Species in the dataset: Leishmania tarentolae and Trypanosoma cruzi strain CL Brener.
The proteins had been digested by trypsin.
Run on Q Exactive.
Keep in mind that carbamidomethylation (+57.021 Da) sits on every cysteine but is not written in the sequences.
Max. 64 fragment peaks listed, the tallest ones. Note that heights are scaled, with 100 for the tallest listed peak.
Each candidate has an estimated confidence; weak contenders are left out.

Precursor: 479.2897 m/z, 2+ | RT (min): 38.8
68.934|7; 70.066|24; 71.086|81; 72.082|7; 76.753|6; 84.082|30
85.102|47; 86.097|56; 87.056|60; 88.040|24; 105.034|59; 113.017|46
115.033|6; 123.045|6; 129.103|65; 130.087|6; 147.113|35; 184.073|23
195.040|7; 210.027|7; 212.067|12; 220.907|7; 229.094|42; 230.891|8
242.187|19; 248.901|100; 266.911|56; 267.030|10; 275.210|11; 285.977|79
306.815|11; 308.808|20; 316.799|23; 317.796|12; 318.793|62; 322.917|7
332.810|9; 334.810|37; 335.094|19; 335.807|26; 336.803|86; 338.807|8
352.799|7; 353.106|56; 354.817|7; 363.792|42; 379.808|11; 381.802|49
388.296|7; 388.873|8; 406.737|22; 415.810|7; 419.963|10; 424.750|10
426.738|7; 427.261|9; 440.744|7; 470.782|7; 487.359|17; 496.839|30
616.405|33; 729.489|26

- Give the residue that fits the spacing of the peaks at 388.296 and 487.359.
  Difference 99.063, in line with valine (V) (residue mass 99.068).

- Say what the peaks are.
  147.113 = y1 +K | 275.210 = y2 +K | 388.296 = y3 +L | 487.359 = y4 +V | 616.405 = y5 +E | 729.489 = y6 +L | 229.094 = b2 +NN | 129.103 = y1-H2O | 130.087 = y1-NH3 | 212.067 = b2-NH3 | 87.056 = a1 | 470.782 = p-NH3++ | 72.082 = V immonium | 84.082 = K-NH3 immonium | 86.097 = L/I immonium

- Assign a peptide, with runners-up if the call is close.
  NNLEVLKK (very strong)

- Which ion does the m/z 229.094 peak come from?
  The peak at m/z 229.094 comes from b2, that is, the first 2 residues (NN), charge 1+.

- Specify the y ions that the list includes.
  y1, y2, y3, y4, y5 and y6.